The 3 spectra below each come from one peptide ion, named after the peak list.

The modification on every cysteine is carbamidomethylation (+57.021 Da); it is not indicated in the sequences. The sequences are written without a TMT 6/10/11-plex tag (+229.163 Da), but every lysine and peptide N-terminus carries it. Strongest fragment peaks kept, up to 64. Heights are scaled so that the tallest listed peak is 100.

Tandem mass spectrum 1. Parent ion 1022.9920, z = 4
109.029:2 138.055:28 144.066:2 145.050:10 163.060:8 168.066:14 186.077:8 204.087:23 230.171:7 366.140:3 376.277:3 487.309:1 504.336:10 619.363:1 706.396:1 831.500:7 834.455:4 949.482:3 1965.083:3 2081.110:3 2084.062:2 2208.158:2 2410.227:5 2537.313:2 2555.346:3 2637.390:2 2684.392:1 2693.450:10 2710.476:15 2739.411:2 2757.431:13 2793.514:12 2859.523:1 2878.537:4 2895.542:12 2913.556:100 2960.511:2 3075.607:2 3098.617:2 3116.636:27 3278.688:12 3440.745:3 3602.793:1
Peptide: EKDVN[Glycan:HexNAc2Hex6]KSASDDQSDQK - 90%
Protein's organism: Homo sapiens
Neutral mass: 4087.939 Da
Marked peaks: HexNAc fragment oxonium 138.055 | HexNAc fragment oxonium 144.066 | HexNAc-2H2O oxonium 168.066 | HexNAc-H2O oxonium 186.077 | HexNAc oxonium 204.087 | tag ion 230.171 | HexHexNAc oxonium 366.140 | y(1) 376.277 | y(2)-NH3 487.309 | y(2) 504.336 | y(3) 619.363 | y(4) 706.396 | b(3) 831.500 | y(5) 834.455 | y(6) 949.482 | Y0 2710.476 | Y1 2913.556 | Y2 3116.636 | Y3 3278.688 | Y4 3440.745 | Y5 3602.793

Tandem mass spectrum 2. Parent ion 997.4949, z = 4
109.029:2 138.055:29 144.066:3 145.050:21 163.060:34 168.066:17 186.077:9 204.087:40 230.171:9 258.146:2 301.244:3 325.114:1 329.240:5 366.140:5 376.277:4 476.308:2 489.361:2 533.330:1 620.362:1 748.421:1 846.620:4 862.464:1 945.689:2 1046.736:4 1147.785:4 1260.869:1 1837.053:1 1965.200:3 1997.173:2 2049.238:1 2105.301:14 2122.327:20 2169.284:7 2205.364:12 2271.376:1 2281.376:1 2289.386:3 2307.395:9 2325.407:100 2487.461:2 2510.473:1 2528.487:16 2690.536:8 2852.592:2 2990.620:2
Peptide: VFGSQN[Glycan:HexNAc2Hex9]LTTVKLK - 90%
Protein's organism: Homo sapiens
Neutral mass: 3985.950 Da
Marked peaks: HexNAc fragment oxonium 138.055 | HexNAc fragment oxonium 144.066 | HexNAc-2H2O oxonium 168.066 | HexNAc-H2O oxonium 186.077 | HexNAc oxonium 204.087 | tag ion 230.171 | a(1) 301.244 | b(1) 329.240 | HexHexNAc oxonium 366.140 | y(1) 376.277 | b(2) 476.308 | y(2) 489.361 | b(3) 533.330 | b(4) 620.362 | b(5) 748.421 | y(3) 846.620 | b(6) 862.464 | y(4) 945.689 | y(5) 1046.736 | y(6) 1147.785 | y(7) 1260.869 | Y0 2122.327 | Y1 2325.407 | Y2 2528.487 | Y3 2690.536 | Y4 2852.592

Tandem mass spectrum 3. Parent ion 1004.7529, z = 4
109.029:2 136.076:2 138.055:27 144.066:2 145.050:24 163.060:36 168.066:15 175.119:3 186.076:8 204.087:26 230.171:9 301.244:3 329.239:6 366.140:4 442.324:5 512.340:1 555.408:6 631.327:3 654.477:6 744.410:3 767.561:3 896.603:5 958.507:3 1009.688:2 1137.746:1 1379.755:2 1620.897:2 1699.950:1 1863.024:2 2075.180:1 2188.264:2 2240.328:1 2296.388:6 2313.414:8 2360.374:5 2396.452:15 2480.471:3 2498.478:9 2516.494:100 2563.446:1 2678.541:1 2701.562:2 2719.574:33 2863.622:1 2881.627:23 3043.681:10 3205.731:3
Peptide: VLLVLELQGLQKN[Glycan:HexNAc2Hex8]MTR - 90%
Protein's organism: Homo sapiens
Neutral mass: 4014.982 Da
Marked peaks: HexNAc fragment oxonium 138.055 | HexNAc fragment oxonium 144.066 | HexNAc-2H2O oxonium 168.066 | y(1) 175.119 | HexNAc-H2O oxonium 186.076 | HexNAc oxonium 204.087 | tag ion 230.171 | a(1) 301.244 | b(1) 329.239 | HexHexNAc oxonium 366.140 | b(2) 442.324 | b(3) 555.408 | b(4) 654.477 | b(5) 767.561 | b(6) 896.603 | b(7) 1009.688 | b(8) 1137.746 | Y0 2313.414 | Y1 2516.494 | Y2 2719.574 | Y3 2881.627 | Y4 3043.681 | Y5 3205.731

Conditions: The biological source of the sample is Homo sapiens. Digestion: trypsin. What were the spectra measured on? Q Exactive HF-X. Fragments with a clear isotope pattern were recalculated as singly charged ions.